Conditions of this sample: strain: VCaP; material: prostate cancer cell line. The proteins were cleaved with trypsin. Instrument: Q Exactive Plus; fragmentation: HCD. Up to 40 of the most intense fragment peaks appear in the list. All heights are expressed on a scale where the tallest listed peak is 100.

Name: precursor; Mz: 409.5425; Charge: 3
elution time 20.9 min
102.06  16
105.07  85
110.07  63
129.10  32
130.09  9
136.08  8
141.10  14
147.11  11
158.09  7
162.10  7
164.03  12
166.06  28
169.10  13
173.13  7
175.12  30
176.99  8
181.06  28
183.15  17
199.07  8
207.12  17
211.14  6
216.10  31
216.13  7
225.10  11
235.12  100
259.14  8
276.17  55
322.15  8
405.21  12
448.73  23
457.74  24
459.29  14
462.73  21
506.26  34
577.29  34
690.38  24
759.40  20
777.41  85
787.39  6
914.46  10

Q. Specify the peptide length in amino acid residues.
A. 11 residues.

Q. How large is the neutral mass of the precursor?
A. It comes to 1225.606 Da, via (m/z − 1.00728) × 3.

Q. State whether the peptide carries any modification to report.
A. None to report.

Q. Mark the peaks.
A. 175.12 is y1 +R | 276.17 is y2 +T | 405.21 is y3 +E | 506.26 is y4 +T | 577.29 is y5 +A | 690.38 is y6 +L | 777.41 is y7 +S | 914.46 is y8 +H | 457.74 is y8^2+ | 216.10 is b2 +SQ | 158.09 is y1-NH3 | 259.14 is y2-NH3 | 759.40 is y7-H2O | 448.73 is y8-H2O^2+ | 199.07 is b2-NH3 | 207.12 is internal PH-CO | 225.10 is internal HS | 235.12 is internal PH | 322.15 is internal PHS | 102.06 is Imm-E | 110.07 is Imm-H

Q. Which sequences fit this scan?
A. SQPHSLATETR
ID confidence: 99%

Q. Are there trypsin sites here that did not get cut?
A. It has none.

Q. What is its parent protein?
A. Sickle tail protein homolog (KIAA1217, Q5T5P2), residues 1521 to 1531.

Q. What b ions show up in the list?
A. b2.

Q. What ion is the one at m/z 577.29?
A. Assignment for m/z 577.29: y5, i.e. the last 5 residues (ATETR), charge 1+.